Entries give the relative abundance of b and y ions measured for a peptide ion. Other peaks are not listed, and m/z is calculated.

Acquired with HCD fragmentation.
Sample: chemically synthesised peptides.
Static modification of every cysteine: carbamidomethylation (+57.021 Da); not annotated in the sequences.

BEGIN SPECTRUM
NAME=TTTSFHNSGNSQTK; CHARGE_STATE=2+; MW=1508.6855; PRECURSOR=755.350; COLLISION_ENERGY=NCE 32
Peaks
- 1363.587 (0.040) b13
- 1307.597 (0.220) y12
- 1262.540 (0.160) b12
- 1206.550 (0.290) y11
- 1134.481 (0.140) b11
- 1119.518 (0.290) y10
- 1047.449 (0.120) b10
- 972.449 (0.970) y9
- 933.406 (0.060) b9
- 876.385 (0.080) b8
- 835.390 (1.000) y8
- 789.353 (0.180) b7
- 721.348 (0.580) y7
- 704.826 (0.200) y13^2
- 682.297 (0.030) b13^2
- 675.310 (0.240) b6
- 654.302 (0.600) y12^2
- 634.315 (0.230) y6
- 631.773 (0.020) b12^2
- 603.779 (0.330) y11^2
- 577.294 (0.070) y5
- 567.744 (0.050) b11^2
- 560.263 (0.250) y10^2
- 538.251 (0.030) b5
- 524.228 (0.030) b10^2
- 486.728 (0.560) y9^2
- 463.251 (0.180) y4
- 391.182 (0.070) b4
- 376.219 (0.060) y3
- 304.150 (0.030) b3
- 248.160 (0.610) y2
- 203.103 (0.400) b2
- 147.113 (0.260) y1
END SPECTRUM

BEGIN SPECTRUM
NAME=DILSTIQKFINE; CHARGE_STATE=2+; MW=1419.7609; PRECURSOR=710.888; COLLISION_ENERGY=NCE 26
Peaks
- 1273.715 (0.030) b11
- 1192.657 (0.120) y10
- 1159.672 (0.660) b10
- 1079.573 (0.410) y9
- 1046.588 (0.400) b9
- 992.541 (0.340) y8
- 899.520 (0.060) b8
- 891.493 (0.390) y7
- 778.409 (0.310) y6
- 771.425 (0.070) b7
- 650.351 (0.210) y5
- 643.366 (0.060) b6
- 637.361 (0.050) b11^2
- 596.832 (0.380) y10^2
- 580.340 (0.050) b10^2
- 540.290 (0.030) y9^2
- 530.282 (0.110) b5
- 523.798 (0.150) b9^2
- 450.263 (0.090) b8^2
- 429.234 (0.190) b4
- 375.187 (0.120) y3
- 342.202 (0.500) b3
- 262.103 (1.000) y2
- 229.118 (0.810) b2
- 148.060 (0.190) y1
END SPECTRUM

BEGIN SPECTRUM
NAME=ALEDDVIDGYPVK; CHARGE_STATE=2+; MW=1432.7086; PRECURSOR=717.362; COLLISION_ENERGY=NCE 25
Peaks
- 1287.610 (0.010) b12
- 1249.595 (0.770) y11
- 1120.552 (0.670) y10
- 1091.489 (0.070) b10
- 1005.525 (0.290) y9
- 928.426 (0.030) b9
- 890.498 (0.270) y8
- 871.404 (0.030) b8
- 791.430 (1.000) y7
- 756.377 (0.070) b7
- 681.843 (0.070) y12^2
- 678.346 (0.630) y6
- 643.293 (0.260) b6
- 625.301 (0.120) y11^2
- 563.319 (0.380) y5
- 544.225 (0.190) b5
- 506.297 (0.090) y4
- 429.198 (0.110) b4
- 343.234 (0.830) y3
- 314.171 (0.170) b3
- 246.181 (0.030) y2
- 185.128 (0.850) b2
- 147.113 (0.120) y1
END SPECTRUM

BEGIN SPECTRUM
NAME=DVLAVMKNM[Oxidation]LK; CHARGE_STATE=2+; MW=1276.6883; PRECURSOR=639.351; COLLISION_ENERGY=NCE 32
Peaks
- 1131.590 (0.010) b10
- 1063.600 (0.190) y9
- 1018.506 (0.030) b9
- 950.516 (0.500) y8
- 879.479 (0.500) y7
- 871.471 (0.040) b8
- 780.411 (0.660) y6
- 649.370 (0.280) y5
- 629.333 (0.020) b6
- 581.838 (0.050) y10^2
- 532.304 (0.550) y9^2
- 521.275 (0.200) y4
- 509.757 (0.010) b9^2
- 498.292 (0.130) b5
- 475.762 (0.360) y8^2
- 440.243 (0.190) y7^2
- 436.239 (0.010) b8^2
- 407.232 (0.050) y3
- 399.224 (0.600) b4
- 390.709 (0.060) y6^2
- 328.187 (0.800) b3
- 260.197 (0.050) y2
- 215.103 (1.000) b2
- 147.113 (0.110) y1
END SPECTRUM

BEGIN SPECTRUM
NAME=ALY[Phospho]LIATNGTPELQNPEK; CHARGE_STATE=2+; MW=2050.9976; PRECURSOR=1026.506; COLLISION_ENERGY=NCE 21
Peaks
- 1679.804 (0.100) b15
- 1511.770 (0.180) y14
- 1398.686 (0.690) y13
- 1327.649 (0.470) y12
- 1324.618 (0.070) b12
- 1226.601 (0.520) y11
- 1112.558 (0.350) y10
- 1098.523 (0.440) b10
- 954.489 (1.000) y8
- 940.454 (0.110) b8
- 826.411 (0.290) b7
- 728.394 (0.070) y6
- 725.363 (0.500) b6
- 654.326 (0.640) b5
- 615.310 (0.070) y5
- 541.242 (0.700) b4
- 487.251 (0.330) y4
- 428.158 (0.240) b3
- 373.208 (0.380) y3
END SPECTRUM